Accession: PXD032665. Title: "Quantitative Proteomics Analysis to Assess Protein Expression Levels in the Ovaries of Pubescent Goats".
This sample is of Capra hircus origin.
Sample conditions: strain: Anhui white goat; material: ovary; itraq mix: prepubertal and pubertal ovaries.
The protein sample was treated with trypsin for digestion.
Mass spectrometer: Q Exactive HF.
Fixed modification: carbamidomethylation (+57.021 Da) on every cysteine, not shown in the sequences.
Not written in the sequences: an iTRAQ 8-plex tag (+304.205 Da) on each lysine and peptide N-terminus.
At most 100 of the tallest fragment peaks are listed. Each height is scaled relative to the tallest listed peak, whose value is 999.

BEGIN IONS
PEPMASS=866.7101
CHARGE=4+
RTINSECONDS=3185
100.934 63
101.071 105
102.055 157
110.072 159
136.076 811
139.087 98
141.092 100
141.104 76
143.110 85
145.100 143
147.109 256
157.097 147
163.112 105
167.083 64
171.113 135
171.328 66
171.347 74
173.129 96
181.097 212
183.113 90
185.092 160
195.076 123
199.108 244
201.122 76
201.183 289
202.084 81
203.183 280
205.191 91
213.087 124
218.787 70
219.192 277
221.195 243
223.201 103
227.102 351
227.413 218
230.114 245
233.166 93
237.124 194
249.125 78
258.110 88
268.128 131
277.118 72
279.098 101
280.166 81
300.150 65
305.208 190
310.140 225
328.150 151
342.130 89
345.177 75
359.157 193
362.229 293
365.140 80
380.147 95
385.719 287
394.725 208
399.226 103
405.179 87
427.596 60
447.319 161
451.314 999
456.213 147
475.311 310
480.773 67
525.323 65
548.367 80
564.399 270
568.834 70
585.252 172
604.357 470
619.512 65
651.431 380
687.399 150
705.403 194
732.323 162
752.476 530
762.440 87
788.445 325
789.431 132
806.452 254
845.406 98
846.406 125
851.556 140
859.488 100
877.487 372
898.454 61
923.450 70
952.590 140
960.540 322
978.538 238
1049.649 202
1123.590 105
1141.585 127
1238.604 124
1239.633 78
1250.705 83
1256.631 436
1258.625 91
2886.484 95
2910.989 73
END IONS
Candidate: GLETTATYDPETQEFILNSPTVTSIK
P(correct): 99%
Formula: C140[13C]14H247N35[15N]2O52
Monoisotopic mass: 3462.8231 Da
Precursor error: -3.4 ppm
Share of listed intensity explained: 60%
Bond coverage: 18 of 25
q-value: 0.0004
Neutral mass: 3462.811 Da
Fragment ions:
- 101.071: Q immonium
- 102.055: E immonium
- 136.076: Y immonium
- 157.097: SP-CO internal
- 171.113: PT-CO internal
- 173.129: TV-CO internal
- 181.097: PT-H2O internal
- 183.113: TV-H2O internal
- 185.092: SP internal
- 199.108: PT internal
- 201.122: TV internal
- 213.087: DP internal
- 227.102: PE internal
- 277.118: EF internal
- 305.208: tag ion
- 310.140: PET-H2O internal
- 328.150: PET internal
- 342.130: DPE internal
- 362.229: b1+
- 447.319: a2+
- 451.314: y1+
- 475.311: b2+
- 525.323: y7++
- 564.399: y2+
- 568.834: y8++
- 604.357: b3+
- 651.431: y3+
- 687.399: b4-H2O+
- 705.403: b4+
- 752.476: y4+
- 788.445: b5-H2O+
- 806.452: b5+
- 851.556: y5+
- 859.488: b6-H2O+
- 877.487: b6+
- 952.590: y6+
- 960.540: b7-H2O+
- 978.538: b7+
- 1049.649: y7+
- 1123.590: b8-H2O+
- 1141.585: b8+
- 1238.604: b9-H2O+
- 1250.705: y9+
- 1256.631: b9+